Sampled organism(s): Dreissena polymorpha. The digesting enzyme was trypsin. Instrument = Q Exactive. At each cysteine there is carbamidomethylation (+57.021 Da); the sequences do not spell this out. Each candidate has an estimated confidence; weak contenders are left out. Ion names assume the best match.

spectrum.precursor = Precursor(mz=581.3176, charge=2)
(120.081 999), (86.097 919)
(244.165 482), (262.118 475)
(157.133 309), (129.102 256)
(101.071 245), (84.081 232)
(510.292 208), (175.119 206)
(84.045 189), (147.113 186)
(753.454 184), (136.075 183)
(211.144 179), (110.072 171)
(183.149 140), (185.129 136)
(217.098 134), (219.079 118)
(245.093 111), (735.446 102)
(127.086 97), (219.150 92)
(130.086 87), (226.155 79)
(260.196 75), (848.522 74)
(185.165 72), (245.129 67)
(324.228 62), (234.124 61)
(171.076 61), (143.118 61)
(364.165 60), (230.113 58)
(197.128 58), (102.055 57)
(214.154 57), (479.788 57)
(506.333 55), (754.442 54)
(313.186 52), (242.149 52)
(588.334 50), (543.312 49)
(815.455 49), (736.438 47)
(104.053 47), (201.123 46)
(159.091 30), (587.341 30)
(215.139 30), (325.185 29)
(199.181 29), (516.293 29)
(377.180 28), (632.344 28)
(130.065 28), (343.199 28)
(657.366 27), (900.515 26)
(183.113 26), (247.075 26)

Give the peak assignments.
147.113  y1 +K
244.165  y2 +P
543.312  y5 +IAD
753.454  y7 +PI
900.515  y8 +F
262.118  b2 +FN
129.102  y1-18
130.086  y1-17
226.155  y2-18
245.093  b2-17
234.124  a2
157.133  internal IA-28
183.149  internal PI-28
185.129  internal IA
211.144  internal PI
245.129  internal FP
324.228  internal PII
510.292  internal PIIAD
84.081  Imm-K-17
86.097  Imm-L/I
120.081  Imm-F

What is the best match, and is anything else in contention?
FNFPIIADPK
Certainty: 0.99
Other contenders: -

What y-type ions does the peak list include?
y1, y2, y5, y7 and y8.

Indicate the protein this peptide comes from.
Thioredoxin domain-containing protein (DPMN_148507, A0A9D4F9Z3), residues 99 to 108; number of other genes with the same peptide: 2.

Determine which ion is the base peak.
m/z 120.081 is due to Imm-F, that is, the immonium ion of phenylalanine.